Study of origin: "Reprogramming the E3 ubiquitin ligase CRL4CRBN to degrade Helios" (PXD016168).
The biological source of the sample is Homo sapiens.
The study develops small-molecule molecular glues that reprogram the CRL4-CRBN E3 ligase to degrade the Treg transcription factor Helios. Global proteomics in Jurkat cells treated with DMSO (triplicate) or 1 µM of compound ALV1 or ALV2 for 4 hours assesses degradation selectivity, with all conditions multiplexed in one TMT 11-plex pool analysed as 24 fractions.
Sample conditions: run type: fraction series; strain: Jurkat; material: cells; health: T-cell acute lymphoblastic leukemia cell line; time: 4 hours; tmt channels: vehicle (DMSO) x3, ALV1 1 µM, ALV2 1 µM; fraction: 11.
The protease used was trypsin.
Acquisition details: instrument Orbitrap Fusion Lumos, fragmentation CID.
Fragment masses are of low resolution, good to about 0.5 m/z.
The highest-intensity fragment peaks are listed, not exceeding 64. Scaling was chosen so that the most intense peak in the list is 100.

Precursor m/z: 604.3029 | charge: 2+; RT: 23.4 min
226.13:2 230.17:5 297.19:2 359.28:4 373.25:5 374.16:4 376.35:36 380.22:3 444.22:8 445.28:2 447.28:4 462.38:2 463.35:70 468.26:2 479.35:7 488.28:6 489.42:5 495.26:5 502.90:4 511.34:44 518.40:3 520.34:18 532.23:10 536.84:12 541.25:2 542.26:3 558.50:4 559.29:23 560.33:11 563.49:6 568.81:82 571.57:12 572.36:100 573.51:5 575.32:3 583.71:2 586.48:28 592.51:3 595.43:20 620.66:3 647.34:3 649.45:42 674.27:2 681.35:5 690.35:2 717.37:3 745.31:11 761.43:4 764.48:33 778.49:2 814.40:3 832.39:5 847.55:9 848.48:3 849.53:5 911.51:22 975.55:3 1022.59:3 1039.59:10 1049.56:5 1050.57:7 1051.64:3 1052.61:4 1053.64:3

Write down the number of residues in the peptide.
It has 8 residues.

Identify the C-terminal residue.
K (lysine).

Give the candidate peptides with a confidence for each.
APQM(+15.99)DWSK(+229.16), probability 99%

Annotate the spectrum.
* 376.35 = y1 +K(+229.16)
* 463.35 = y2 +S
* 649.45 = y3 +W
* 764.48 = y4 +D
* 911.51 = y5 +M(+15.99)
* 1039.59 = y6 +Q
* 520.34 = y6^2
* 568.81 = y7^2 +P
* 297.19 = b3 +APQ
* 444.22 = b4 +M(+15.99)
* 559.29 = b5 +D
* 745.31 = b6 +W
* 832.39 = b7 +S
* 359.28 = y1-17
* 1022.59 = y6-17
* 511.34 = y6-18^2
* 541.25 = b5-18
* 542.26 = b5-17
* 814.40 = b7-18
* 717.37 = a6
* 595.43 = precursor-18^2
* 560.33 = b5 iso1

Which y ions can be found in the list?
y1, y2, y3, y4, y5, y6 and y7.

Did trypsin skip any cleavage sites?
There are none.

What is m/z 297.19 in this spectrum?
mz=297.19; ion=b3; description=the first 3 residues (APQ), charge 1+

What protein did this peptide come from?
Na(+)/H(+) exchange regulatory cofactor NHE-RF1 (NHERF1, O14745), residues 343 to 350.